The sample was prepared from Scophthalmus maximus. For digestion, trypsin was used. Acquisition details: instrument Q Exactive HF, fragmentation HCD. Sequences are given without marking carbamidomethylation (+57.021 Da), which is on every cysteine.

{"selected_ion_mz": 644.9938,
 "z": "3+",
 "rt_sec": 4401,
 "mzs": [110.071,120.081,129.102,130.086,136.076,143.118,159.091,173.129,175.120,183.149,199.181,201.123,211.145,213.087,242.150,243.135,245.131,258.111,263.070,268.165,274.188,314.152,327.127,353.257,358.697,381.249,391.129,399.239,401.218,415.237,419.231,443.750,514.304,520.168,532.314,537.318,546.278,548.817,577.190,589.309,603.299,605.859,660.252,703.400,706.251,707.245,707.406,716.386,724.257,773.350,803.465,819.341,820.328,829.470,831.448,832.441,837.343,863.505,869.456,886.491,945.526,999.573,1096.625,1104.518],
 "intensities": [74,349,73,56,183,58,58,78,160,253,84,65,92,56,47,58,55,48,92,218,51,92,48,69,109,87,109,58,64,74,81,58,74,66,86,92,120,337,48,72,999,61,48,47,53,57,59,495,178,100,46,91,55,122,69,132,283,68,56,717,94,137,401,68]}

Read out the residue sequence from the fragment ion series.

Charge 3+ and m/z 644.9938 put the neutral mass of the precursor at 1931.960 Da.

The y series is read from the C-terminus and starts from water plus a proton (19.018):
y1 175.120: +156.102 = R
y ion 546.278: +371.158 = a stretch that the mass alone does not identify
y ion 603.299: +57.021 = G
y ion 716.386: +113.087 = L/I
y ion 829.470: +113.084 = L/I
y ion 886.491: +57.021 = G
y ion 999.573: +113.082 = L/I
y ion 1096.625: +97.052 = P
Remaining mass between the last y ion and MH+: 836.34 = a stretch that the mass alone does not identify

b series, N-terminal residue first, counted from a proton (1.007):
b2 263.070: +262.063 = maybe D + M(+15.99), or M + M; order not shown
b3 391.129: +128.059 = Q
b4 520.168: +129.039 = E
b5 577.190: +57.022 = G
b6 724.257: +147.067 = F
b7 837.343: +113.086 = L/I
b ion 1104.518: +267.175 = a stretch that the mass alone does not identify

From these steps alone: [262.063]QEGFLPLGLLG[371.158]R. L stands for leucine or isoleucine, which have the same mass.

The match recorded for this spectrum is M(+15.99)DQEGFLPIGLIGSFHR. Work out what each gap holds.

- M(+15.99)D: calculated 262.062, observed 262.063
- SFH: calculated 371.159, observed 371.158
Whole peptide: calculated 1931.956 Da, measured 1931.960.

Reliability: 99%
Ion assignments: 175.120 (y1), 546.278 (y4), 603.299 (y5), 716.386 (y6), 358.697 (y6++), 829.470 (y7), 415.237 (y7++), 886.491 (y8), 443.750 (y8++), 999.573 (y9), 1096.625 (y10), 548.817 (y10++), 707.406 (y13++), 263.070 (b2), 391.129 (b3), 520.168 (b4), 577.190 (b5), 724.257 (b6), 837.343 (b7), 1104.518 (b10), 869.456 (y8-NH3), 706.251 (b6-H2O), 707.245 (b6-NH3), 773.350 (b7-CH4SO), 819.341 (b7-H2O), 820.328 (b7-NH3), 183.149 (int. LP-CO), 211.145 (int. LP), 268.165 (int. PIG), 381.249 (int. LPIG), 110.071 (imm. H), 120.081 (imm. F)